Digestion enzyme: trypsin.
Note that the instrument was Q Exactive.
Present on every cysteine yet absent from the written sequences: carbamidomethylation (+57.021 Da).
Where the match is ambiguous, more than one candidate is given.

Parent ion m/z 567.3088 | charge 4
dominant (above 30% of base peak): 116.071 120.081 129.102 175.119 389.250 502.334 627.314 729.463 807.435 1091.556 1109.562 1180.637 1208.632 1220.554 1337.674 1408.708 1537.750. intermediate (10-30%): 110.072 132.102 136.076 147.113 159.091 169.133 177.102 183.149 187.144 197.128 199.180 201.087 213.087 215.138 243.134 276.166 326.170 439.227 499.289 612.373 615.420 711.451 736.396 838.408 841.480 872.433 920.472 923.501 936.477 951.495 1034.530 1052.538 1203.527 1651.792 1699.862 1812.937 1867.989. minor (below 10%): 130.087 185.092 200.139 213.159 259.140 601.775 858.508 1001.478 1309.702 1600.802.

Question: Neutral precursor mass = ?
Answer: Taking the proton mass 1.00728 off the m/z and then multiplying by 4 gives 2265.206 Da.

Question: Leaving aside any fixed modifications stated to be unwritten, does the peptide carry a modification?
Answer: No, there is none to report.

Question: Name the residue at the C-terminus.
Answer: Arginine, i.e. R.

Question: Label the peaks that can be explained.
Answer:
mz,ion
175.119,y1 +R
276.166,y2 +T
389.250,y3 +L
502.334,y4 +L
615.420,y5 +L
729.463,y6 +N
858.508,y7 +E
627.314,b4
838.408,b6 +PN
951.495,b7 +I
1052.538,b8 +T
1109.562,b9 +G
1208.632,b10 +V
1337.674,b11 +E
1408.708,b12 +A
1537.750,b13 +E
1651.792,b14 +N
259.140,y2-17
711.451,y6-18
841.480,y7-17
1034.530,b8-18
1091.556,b9-18
923.501,a7
1180.637,a10
187.144,int IT-28
197.128,int IT-18
201.087,int EA
215.138,int IT
110.072,H immonium
120.081,F immonium
159.091,W immonium

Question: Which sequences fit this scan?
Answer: {"RWFHPNITGVEAENLLLTR": "99%"}

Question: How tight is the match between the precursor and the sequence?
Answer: The error is +1.9 ppm, given a calculated m/z of 567.3077.

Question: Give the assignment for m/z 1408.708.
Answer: The peak at m/z 1408.708 is b12: the first 12 residues (RWFHPNITGVEA), charge 1+.

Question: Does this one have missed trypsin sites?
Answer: 1 missed: after R1.

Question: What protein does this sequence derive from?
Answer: Tyrosine-protein phosphatase non-receptor type 11 (PTPN11, Q06124), residues 5 to 23.